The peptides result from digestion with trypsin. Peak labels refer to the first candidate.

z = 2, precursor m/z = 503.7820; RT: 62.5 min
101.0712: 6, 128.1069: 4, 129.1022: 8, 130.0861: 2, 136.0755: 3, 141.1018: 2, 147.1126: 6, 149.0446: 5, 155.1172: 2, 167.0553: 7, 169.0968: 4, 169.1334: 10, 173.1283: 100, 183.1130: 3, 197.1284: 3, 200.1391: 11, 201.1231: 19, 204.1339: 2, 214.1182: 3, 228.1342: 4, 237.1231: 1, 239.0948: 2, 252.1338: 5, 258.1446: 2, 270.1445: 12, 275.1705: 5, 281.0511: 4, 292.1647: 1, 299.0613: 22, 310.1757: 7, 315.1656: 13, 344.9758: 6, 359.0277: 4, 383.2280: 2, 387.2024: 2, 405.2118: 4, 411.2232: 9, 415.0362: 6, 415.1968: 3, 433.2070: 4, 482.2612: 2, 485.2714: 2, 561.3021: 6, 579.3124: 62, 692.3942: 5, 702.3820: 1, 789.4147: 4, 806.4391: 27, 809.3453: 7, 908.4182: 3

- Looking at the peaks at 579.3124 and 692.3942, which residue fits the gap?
  Peak-to-peak difference 113.0818; matches leucine or isoleucine (L/I), residue mass 113.0841.

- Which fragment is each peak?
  [(129.1022, "y1-H2O"), (130.0861, "y1-NH3"), (136.0755, "immonium Y"), (141.1018, "int PA-CO"), (147.1126, "y1"), (169.0968, "int PA"), (173.1283, "a2"), (183.1130, "b2-H2O"), (200.1391, "int NI-CO"), (201.1231, "b2"), (214.1182, "int VN"), (228.1342, "int NI"), (252.1338, "int PAT-H2O"), (270.1445, "int PAT"), (292.1647, "y2-H2O"), (310.1757, "y2"), (315.1656, "b3"), (383.2280, "int IPAT"), (411.2232, "y3"), (433.2070, "int PATY"), (482.2612, "y4"), (561.3021, "y5-H2O"), (579.3124, "y5"), (692.3942, "y6"), (789.4147, "y7-NH3"), (806.4391, "y7")]

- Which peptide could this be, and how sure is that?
  1. TVNIPATYK (confidence 99%)

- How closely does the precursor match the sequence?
  From the calculated m/z, 503.7820, an error of 0.0 ppm follows.

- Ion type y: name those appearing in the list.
  y1, y2, y3, y4, y5, y6 and y7.